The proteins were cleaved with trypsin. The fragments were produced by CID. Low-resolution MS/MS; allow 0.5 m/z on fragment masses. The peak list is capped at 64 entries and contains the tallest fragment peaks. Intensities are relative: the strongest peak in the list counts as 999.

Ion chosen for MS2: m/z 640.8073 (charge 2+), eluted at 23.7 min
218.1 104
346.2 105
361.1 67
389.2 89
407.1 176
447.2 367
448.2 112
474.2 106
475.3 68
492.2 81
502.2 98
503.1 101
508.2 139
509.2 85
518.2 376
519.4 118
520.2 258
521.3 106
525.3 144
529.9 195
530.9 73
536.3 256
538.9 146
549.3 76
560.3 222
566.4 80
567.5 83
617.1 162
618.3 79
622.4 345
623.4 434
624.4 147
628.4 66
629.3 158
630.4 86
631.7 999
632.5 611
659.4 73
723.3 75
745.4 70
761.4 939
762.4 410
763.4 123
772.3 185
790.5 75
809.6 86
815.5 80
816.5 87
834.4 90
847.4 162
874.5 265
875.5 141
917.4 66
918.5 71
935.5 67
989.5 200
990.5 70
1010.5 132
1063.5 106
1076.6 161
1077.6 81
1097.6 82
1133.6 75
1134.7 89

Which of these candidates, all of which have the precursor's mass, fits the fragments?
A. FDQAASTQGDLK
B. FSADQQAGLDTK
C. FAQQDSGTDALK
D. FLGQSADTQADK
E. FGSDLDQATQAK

Selected: E, FGSDLDQATQAK.

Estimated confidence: 0.99
Annotated peaks:
y2	218.1
y3	346.2
b4-H2O	389.2
b4	407.1
y4	447.2
y4 isotope	448.2
a5	492.2
b5-H2O	502.2
y5	518.2
y5 isotope	519.4
b5	520.2
b5 isotope	521.3
y10 2+	538.9
y11 2+	567.5
y6-H2O	628.4
y6-NH3	629.3
y6-NH3 isotope	630.4
p-H2O 2+	631.7
b7-H2O	745.4
y7	761.4
y7 isotope	762.4
b8	834.4
y8	874.5
y8 isotope	875.5
b9-H2O	917.4
b9-NH3	918.5
b9	935.5
y9	989.5
y9 isotope	990.5
b10	1063.5
y10	1076.6
y10 isotope	1077.6
y11	1133.6